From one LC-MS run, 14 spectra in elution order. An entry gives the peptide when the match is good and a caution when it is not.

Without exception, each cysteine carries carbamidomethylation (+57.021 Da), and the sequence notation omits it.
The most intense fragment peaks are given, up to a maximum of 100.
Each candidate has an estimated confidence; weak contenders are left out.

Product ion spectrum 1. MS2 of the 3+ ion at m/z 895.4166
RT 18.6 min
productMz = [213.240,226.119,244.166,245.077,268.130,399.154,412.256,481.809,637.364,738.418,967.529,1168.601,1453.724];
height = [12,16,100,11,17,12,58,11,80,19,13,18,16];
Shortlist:
#1 ADETESNTGGTPAPSTGSGTQTPQPAPK (strong)
Modifications: none
Peaks accounted for: y2 244.166; y4 412.256; y6 637.364; y7 738.418; y9 967.529; y12 1168.601; y15 1453.724; b4-18 399.154; int(PQ) 226.119; int(DE) 245.077

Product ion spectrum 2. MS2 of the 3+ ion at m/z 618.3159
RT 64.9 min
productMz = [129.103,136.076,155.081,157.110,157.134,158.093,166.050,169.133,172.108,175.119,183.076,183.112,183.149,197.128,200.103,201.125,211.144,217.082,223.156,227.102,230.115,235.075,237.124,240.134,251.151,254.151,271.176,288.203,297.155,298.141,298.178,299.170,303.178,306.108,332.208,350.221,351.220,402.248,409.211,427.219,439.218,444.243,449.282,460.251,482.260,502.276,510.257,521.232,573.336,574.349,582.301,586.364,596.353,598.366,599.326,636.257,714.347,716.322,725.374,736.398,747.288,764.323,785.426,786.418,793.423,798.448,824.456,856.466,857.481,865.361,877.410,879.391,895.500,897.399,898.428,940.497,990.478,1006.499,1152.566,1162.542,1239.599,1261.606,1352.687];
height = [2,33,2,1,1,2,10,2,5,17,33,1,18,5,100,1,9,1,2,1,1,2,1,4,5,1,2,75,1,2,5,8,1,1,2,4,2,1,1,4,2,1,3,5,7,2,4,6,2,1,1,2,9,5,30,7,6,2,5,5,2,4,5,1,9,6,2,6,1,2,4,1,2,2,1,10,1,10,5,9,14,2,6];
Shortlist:
#1 M(ox)SALLDSYVASVPAQQR via the M+1 peak (very strong)
Modifications: oxidation on M1
Peaks accounted for: y1 175.119; y2 303.178; y4 502.276; y5 599.326; y7 785.426; y8 856.466; b2 235.075; b3 306.108; b8 897.399; y1-18 157.110; y1-17 158.093; y5-17 582.301; b7-18 716.322; b8-18 879.391; immonium Y 136.076

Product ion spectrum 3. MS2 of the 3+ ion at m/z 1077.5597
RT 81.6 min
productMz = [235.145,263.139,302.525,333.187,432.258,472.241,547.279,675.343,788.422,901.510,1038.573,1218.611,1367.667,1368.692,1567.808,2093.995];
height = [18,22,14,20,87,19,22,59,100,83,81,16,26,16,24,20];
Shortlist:
#1 IDSGVLDPDRHVTSAVSLDDVHLLQDVASR via the M+1 peak (strong)
Modifications: none
Peaks accounted for: y3 333.187; y4 432.258; y5 547.279; y6 675.343; y7 788.422; y8 901.510; y9 1038.573; y12 1367.667; y14 1567.808; b5 472.241

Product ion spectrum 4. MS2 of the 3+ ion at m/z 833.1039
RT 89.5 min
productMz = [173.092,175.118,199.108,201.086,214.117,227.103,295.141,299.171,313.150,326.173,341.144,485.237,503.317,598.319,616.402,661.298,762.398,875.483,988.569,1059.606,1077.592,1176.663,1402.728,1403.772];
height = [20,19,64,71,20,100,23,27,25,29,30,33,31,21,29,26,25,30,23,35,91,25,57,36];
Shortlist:
#1 AQ(deam)VNAIANPTNPEVGEQFLGTVVK (weak)
#2 AQVN(deam)AIANPTNPEVGEQFLGTVVK (very weak)
Positional isomers that this scan does not fully resolve.
Peaks accounted for, taking the likeliest candidate: y5 503.317; y6 616.402; y10 1077.592; y11 1176.663; b2 201.086; b5 485.237; b6 598.319; a2 173.092; int(NPT-18) 295.141; int(NAI) 299.171; int(NPT) 313.150; int(PEV) 326.173; int(NPE) 341.144

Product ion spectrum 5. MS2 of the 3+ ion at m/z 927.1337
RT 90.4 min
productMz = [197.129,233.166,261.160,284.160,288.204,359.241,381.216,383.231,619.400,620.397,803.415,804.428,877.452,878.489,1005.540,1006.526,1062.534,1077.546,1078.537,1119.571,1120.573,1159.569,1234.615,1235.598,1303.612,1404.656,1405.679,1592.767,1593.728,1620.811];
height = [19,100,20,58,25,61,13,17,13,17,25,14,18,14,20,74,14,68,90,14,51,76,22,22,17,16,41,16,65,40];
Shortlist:
#1 DILRETMFAPTVTGSPMQNACAVIR via the M+1 peak (strong)
Modifications: only the fixed ones
Peaks accounted for: y2 288.204; y7 803.415; y9 1062.534; y10 1159.569; y12 1303.612; y13 1404.656; b9 1077.546

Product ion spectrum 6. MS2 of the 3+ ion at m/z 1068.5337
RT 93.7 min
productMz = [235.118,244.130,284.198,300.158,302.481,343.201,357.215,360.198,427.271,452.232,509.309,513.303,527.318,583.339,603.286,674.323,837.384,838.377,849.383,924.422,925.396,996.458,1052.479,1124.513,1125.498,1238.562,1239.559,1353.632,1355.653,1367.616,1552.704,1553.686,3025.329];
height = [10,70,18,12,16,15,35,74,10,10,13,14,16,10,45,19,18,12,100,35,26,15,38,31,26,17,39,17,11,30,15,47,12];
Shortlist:
#1 TAAIVAVAGGVPHEVDFDVSTLQSYAGADGQR via the M+2 peak (strong)
Modifications: none
Peaks accounted for: y3 360.198; y6 603.286; y7 674.323; y8 837.384; y9 924.422; y10 1052.479; y13 1353.632; b3 244.130; b4 357.215; b6 527.318; y16-17(2+) 849.383; b6-18 509.309; b28-17(2+) 1355.653; int(PH) 235.118; int(AIV) 284.198; int(TLQ) 343.201

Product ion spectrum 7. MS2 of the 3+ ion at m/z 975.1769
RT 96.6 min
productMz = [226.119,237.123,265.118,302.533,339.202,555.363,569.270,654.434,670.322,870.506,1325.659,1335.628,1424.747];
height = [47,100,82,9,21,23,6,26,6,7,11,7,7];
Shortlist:
#1 TYLPQLSLDNAQREM(ox)YLTDVPGLLR via the M+1 peak (weak)
Peaks accounted for: y5 555.363; y6 654.434; y8 870.506; b2 265.118; a2 237.123; int(PQ) 226.119; int(LPQ) 339.202

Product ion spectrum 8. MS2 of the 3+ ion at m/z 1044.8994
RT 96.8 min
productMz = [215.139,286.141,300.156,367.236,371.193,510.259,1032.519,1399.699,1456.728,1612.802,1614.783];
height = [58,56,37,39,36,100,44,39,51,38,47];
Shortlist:
#1 ELGLDVIEQVPLIVGVGPNNHQYLETKR via the M+2 peak (weak)
#2 ELGLDVIEQ(deam)VPLIVGVGPNNHQYLETKR via the M+1 peak (very weak)
The 1 Da shift has two readings: isotope or deamidation.
Peaks accounted for, taking the likeliest candidate: y11 1399.699; y12 1456.728; y14 1612.802; b3 300.156; b5-18 510.259; a2 215.139; int(GLD) 286.141; int(IEQ) 371.193

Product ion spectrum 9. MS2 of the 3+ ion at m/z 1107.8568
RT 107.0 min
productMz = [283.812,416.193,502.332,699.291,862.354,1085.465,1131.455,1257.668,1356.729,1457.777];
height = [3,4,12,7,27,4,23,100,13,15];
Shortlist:
#1 TAACSHAYPGDPGNFGM(ox)LTVPSDELVDLLTR via the M+1 peak (weak)
#2 TAACSHAYPGDPGN(deam)FGM(ox)LTVPSDELVDLLTR (very weak)
The 1 Da shift has two readings: isotope or deamidation.
Peaks accounted for, taking the likeliest candidate: y4 502.332; y11 1257.668; y12 1356.729; y13 1457.777; b7 699.291; b8 862.354; b11 1131.455; int(PGNF) 416.193

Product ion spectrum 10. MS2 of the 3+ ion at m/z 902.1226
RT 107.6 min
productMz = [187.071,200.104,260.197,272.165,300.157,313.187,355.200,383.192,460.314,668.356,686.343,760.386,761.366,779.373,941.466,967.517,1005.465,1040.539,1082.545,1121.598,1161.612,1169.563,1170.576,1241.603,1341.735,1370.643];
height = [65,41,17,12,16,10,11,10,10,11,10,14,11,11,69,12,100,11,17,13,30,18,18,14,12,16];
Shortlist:
#1 AQLTGSQPLATAFEALVPEM(ox)ASGEIR via the M+1 peak (weak)
Peaks accounted for: y7 779.373; y9 1005.465; b2 200.104; b3 313.187; b7 686.343; b10 967.517; y7-18 761.366; y9-64 941.466; y10-64 1040.539; b12-18 1121.598; int(GEI) 300.157

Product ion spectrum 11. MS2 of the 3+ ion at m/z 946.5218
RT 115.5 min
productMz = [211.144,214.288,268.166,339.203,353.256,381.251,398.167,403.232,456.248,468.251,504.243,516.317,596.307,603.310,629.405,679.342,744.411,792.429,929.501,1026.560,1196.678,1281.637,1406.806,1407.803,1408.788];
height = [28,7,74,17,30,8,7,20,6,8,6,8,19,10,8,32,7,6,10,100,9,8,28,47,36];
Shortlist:
#1 GITEAFPIQEQTIPLGLPGQDIIGQAK via the M+3 peak (strong)
Modifications: none
Peaks accounted for: y4 403.232; y5 516.317; y6 629.405; y7 744.411; y9 929.501; y10 1026.560; y12 1196.678; y14 1406.806; y9-18(2+) 456.248; int(PLG) 268.166; int(PIQ) 339.203; int(IPLG) 381.251; int(PGQD) 398.167; int(PIQE) 468.251; int(PIQEQ) 596.307; y14 isotope 1407.803

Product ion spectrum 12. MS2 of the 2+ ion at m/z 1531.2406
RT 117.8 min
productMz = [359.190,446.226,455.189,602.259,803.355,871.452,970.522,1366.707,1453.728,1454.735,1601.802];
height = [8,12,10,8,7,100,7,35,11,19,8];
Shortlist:
#1 NPENFFAQIEQAAFSPGNQVPGTGISPDK via the M+1 peak (strong)
Modifications: none
Peaks accounted for: y3 359.190; y4 446.226; y9 871.452; y10 970.522; y14 1366.707; y15 1453.728; b4 455.189; b5 602.259; y15 isotope 1454.735

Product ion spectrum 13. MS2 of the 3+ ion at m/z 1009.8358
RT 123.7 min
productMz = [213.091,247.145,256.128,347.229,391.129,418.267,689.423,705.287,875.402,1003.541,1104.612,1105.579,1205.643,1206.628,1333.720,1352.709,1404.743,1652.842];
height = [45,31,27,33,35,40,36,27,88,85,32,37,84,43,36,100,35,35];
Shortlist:
#1 M(ox)NETAAAAVAGTATVADIFTTAQDTAVASLK via the M+1 peak (moderate)
Peaks accounted for: y3 347.229; y4 418.267; y7 689.423; y10 1003.541; y12 1205.643; y13 1352.709; b3 391.129; b7 705.287; b9 875.402

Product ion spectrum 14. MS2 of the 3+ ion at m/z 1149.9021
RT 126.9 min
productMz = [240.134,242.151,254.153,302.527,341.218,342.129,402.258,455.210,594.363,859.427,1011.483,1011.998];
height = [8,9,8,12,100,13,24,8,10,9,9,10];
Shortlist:
#1 IVQIGTPEDILMDPANDYVEQFVQDVDRAR via the M+1 peak (weak)
Peaks accounted for: y3 402.258; y7 859.427; y17(2+) 1011.483; b3 341.218; b6-18 594.363; int(QI) 242.151; int(PED) 342.129; int(PEDI) 455.210

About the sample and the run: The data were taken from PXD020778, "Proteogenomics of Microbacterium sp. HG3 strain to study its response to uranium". The sample under study is from Microbacterium sp. Proteins were separated by SDS-PAGE, gel bands were excised and digested with trypsin, and peptides were analysed by nanoLC-MS/MS with a 180-min gradient on a Q Exactive HF. Proteins were digested with trypsin. Recorded on Q Exactive HF.